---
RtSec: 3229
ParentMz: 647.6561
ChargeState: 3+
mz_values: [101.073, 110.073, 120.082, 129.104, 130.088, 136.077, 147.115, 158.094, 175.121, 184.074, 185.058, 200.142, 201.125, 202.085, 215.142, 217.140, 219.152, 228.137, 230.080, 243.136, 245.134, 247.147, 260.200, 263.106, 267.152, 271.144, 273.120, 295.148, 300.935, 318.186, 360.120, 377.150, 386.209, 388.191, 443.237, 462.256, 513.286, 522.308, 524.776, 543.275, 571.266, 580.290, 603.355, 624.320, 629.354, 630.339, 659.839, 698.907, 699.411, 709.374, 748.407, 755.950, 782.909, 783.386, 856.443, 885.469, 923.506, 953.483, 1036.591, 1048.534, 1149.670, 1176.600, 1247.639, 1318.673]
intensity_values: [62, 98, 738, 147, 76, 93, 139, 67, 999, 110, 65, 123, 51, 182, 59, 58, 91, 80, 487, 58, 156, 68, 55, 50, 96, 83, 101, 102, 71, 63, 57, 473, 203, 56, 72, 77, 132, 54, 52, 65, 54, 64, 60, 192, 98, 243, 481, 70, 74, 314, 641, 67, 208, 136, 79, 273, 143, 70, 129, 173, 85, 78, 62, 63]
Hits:
#1 NDFFVAAQYHPEFLSR (prob. 0.99)
Elemental formula: C91H125N23O25
Theoretical neutral mass: 1939.9217 Da
Mass error: +12.8 ppm
Intensity explained: 69%
Cleavages seen: 11 of 15
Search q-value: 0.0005
Matched peaks: 175.121 [y1 +R] | 522.308 [y4 +FLS] | 748.407 [y6 +PE] | 885.469 [y7 +H] | 443.237 [y7^2+] | 1048.534 [y8 +Y] | 524.776 [y8^2+] | 1176.600 [y9 +Q] | 1247.639 [y10 +A] | 624.320 [y10^2+] | 1318.673 [y11 +A] | 659.839 [y11^2+] | 709.374 [y12^2+ +V] | 782.909 [y13^2+ +F] | 856.443 [y14^2+ +F] | 230.080 [b2 +ND] | 377.150 [b3 +F] | 158.094 [y1-17] | 580.290 [y9-17^2+] | 360.120 [b3-17] | 202.085 [a2] | 201.125 [int. LS] | 219.152 [int. FV-28] | 247.147 [int. FV] | 263.106 [int. DF] | 267.152 [int. FF-28] | 271.144 [int. AAQ] | 295.148 [int. FF] | 318.186 [int. FVA] | 101.073 [immonium Q] | 110.073 [immonium H] | 120.082 [immonium F] | 136.077 [immonium Y]

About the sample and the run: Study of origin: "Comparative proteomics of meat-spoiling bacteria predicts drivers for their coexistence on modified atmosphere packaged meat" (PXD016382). Enzyme: trypsin. Tandem mass spectra were obtained on Q Exactive HF-X by means of HCD fragmentation.